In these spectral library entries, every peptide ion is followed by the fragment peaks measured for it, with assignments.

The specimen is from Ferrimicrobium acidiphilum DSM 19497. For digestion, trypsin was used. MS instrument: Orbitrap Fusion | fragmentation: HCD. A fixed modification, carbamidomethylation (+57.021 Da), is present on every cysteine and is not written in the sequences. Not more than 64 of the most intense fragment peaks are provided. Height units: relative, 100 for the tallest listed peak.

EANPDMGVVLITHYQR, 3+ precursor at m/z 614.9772
155.08   10%
173.09   11% = a(2)
183.08   14% = b(2)-H2O
201.09   10% = b(2)
213.09   10% = internal PD
218.06   9%
252.10   4%
256.09   5%
297.12   24% = b(3)-H2O
315.13   7% = b(3)
344.13   4% = internal PDM
347.10   14%
352.68   4% = y(5)²⁺
401.15   4% = internal PDMG
409.22   5% = y(6)²⁺
465.76   8% = y(7)²⁺
466.25   11% = y(3)
472.22   6%
492.17   6%
500.22   12% = internal PDMGV
504.27   6%
509.20   6% = b(5)-H2O
510.27   60% = y(13)³⁺
511.25   4%
515.30   16% = y(8)²⁺
536.93   17%
542.61   4%
548.29   6% = y(14)³⁺
548.62   6% = y(14)³⁺ isotope
564.83   5% = y(9)²⁺
593.34   33% = y(10)²⁺
599.29   8% = internal PDMGVV
603.30   22% = y(4)
609.31   4%
658.86   31% = y(11)²⁺
704.35   37% = y(5)
710.37   4%
711.37   5%
712.37   10%
716.38   24% = y(12)²⁺
721.37   4%
750.37   3%
755.90   5% = y(13)-H2O²⁺
756.40   7% = y(13)-H2O²⁺ isotope
764.90   100% = y(13)²⁺
767.39   20%
768.39   34%
809.40   4%
813.41   4% = y(14)-NH3²⁺
817.43   30% = y(6)
821.92   17% = y(14)²⁺
825.45   4%
827.41   6%
862.93   10%
880.47   6%
881.47   15%
930.52   35% = y(7)
1009.51   4%
1010.52   17%
1012.54   4%
1029.58   34% = y(8)
1128.65   4% = y(9)
1185.67   12% = y(10)
1316.71   6% = y(11)
Confidence: 99%

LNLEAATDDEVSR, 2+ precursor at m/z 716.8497
173.41   3%
175.12   2% = y(1)
183.11   3%
200.14   7% = a(2)
211.11   5% = b(2)-NH3
215.14   3% = internal LE-CO
228.13   57% = b(2)
243.13   9% = internal LE
262.15   4% = y(2)
296.20   4%
314.17   5% = internal LEA
323.21   1% = b(3)-H2O
324.19   1% = b(3)-NH3
340.15   1%
341.22   17% = b(3)
357.18   6% = internal NLE
361.22   2% = y(3)
385.21   2%
411.19   3% = y(7)²⁺
425.24   8%
428.21   8% = internal NLEA
442.27   4% = a(4)
453.24   6% = b(4)-NH3
454.24   2%
470.26   11% = b(4)
479.25   1%
482.23   4% = y(9)²⁺
490.26   5% = y(4)
496.28   3%
499.25   5%
513.31   2% = a(5)
523.29   2% = b(5)-H2O
524.28   3% = b(5)-NH3
541.30   5% = b(5)
564.28   3%
567.31   2%
594.29   3% = y(11)-H2O²⁺
595.31   3% = b(6)-NH3
603.29   6% = y(11)²⁺
603.80   2%
605.29   9% = y(5)
612.34   2% = b(6)
634.28   1%
635.32   2%
651.30   2% = y(12)-H2O²⁺
660.30   1% = y(12)²⁺
699.33   4%
707.85   13% = precursor-H2O²⁺
720.32   18% = y(6)
803.35   2% = y(7)-H2O
821.37   53% = y(7)
874.39   4% = y(8)-H2O
875.38   1% = y(8)-NH3
892.40   73% = y(8)
945.43   5% = y(9)-H2O
963.44   100% = y(9)
991.49   4%
1074.47   10% = y(10)-H2O
1092.48   65% = y(10)
1120.53   3%
1205.56   43% = y(11)
1233.61   2%
1319.60   4% = y(12)
1330.57   5%
Confidence: 99%

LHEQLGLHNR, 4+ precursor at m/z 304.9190
111.07   3%
111.12   18%
112.09   3% = imm R-NH3
128.11   3%
128.93   3%
143.12   35%
143.55   3%
145.20   3%
148.52   3%
155.09   3%
166.06   19%
173.40   6%
175.12   21% = y(1)
175.13   4%
176.16   3%
178.13   5%
197.13   4%
199.17   9%
205.10   6% = y(3)-NH3²⁺
213.61   100% = y(3)²⁺
222.04   3%
223.11   3%
223.16   11% = a(2)
234.12   15%
251.15   54% = b(2)
252.11   9% = internal HN
255.11   5%
259.24   8%
267.11   10% = internal HE
270.12   4%
270.16   11% = y(4)²⁺
272.14   20% = y(2)-NH3
279.66   15%
281.15   13%
288.66   4%
289.16   58% = y(2)
298.67   45% = y(5)²⁺
308.17   10%
350.85   40%
355.21   4% = y(6)²⁺
360.13   4%
362.18   6% = b(3)-H2O
377.16   7% = internal HEQ-H2O
380.19   26% = b(3)
381.69   4%
395.17   6% = internal HEQ
397.22   10%
409.20   12% = y(3)-NH3
410.73   7% = y(7)-NH3²⁺
426.22   98% = y(3)
427.22   37%
466.24   5%
473.21   5%
484.24   5%
490.24   5%
508.25   7% = b(4)
512.23   26%
539.30   6% = y(4)
596.33   19% = y(5)
597.32   18%
606.31   5%
625.31   14%
626.31   5%
650.89   4%
Confidence: 99%

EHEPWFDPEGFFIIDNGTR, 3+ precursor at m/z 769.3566
173.38   92%
173.40   87%
208.97   12%
237.64   12%
324.13   14%
396.15   21% = b(3)
413.50   14%
436.33   14%
447.23   23% = y(4)
464.68   16%
546.24   19% = internal PWFD
562.26   41% = y(5)
675.34   100% = y(6)
683.84   22%
686.28   29% = b(11)²⁺
788.43   72% = y(7)
935.49   72% = y(8)
941.38   54% = b(7)
1139.59   25% = y(10)
1140.57   25%
1224.48   26% = b(10)
1371.58   32% = b(11)
1372.55   22%
Confidence: 99%